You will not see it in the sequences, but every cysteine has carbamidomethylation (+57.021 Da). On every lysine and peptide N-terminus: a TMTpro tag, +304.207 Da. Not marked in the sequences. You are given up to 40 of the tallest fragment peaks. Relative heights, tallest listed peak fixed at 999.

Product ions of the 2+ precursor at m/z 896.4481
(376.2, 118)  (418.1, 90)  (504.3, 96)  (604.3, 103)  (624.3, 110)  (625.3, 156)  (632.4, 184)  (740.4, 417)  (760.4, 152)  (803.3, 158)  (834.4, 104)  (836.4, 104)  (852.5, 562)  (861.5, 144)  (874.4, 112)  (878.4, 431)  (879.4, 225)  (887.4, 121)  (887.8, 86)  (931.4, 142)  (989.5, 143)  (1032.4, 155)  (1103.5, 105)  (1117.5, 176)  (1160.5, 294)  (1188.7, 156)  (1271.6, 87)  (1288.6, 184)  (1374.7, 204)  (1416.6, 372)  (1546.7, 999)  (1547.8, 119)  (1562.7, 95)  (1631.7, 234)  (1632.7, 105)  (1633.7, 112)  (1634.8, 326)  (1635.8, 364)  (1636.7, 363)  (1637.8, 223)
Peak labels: 376.2 [b1+] | 418.1 [y4+] | 504.3 [b3+] | 604.3 [y6+] | 632.4 [b4+] | 760.4 [b6+] | 803.3 [y9+] | 861.5 [b7+] | 874.4 [y10+] | 887.4 [precursor-H2O++] | 931.4 [y11+] | 989.5 [b9+] | 1032.4 [y12+] | 1103.5 [y13+] | 1117.5 [b11+] | 1160.5 [y14+] | 1188.7 [b12+] | 1271.6 [y15-NH3+] | 1288.6 [y15+] | 1374.7 [b14+] | 1416.6 [y17+] | 1546.7 [b16+] | 1547.8 [b16+ isotope]
Assignment: AGAQGATGAGAAGEGDAR (0.99)
PTMs: only the fixed ones; Molecular formula: C65[13C]7H119N23[15N]2O28; Share of listed intensity explained: 52%; Backbone bonds with an ion: 12 of 17; Precursor neutral mass: 1790.882 Da

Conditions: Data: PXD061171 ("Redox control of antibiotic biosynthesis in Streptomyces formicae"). Material from Streptomyces formicae was analysed. Sample details: material: whole-cell biomass; medium: SFM agar; time: 5 days growth. Digest: trypsin. Note that the data were acquired on Orbitrap Eclipse with CID fragmentation. Fragment tolerance: 0.5 m/z.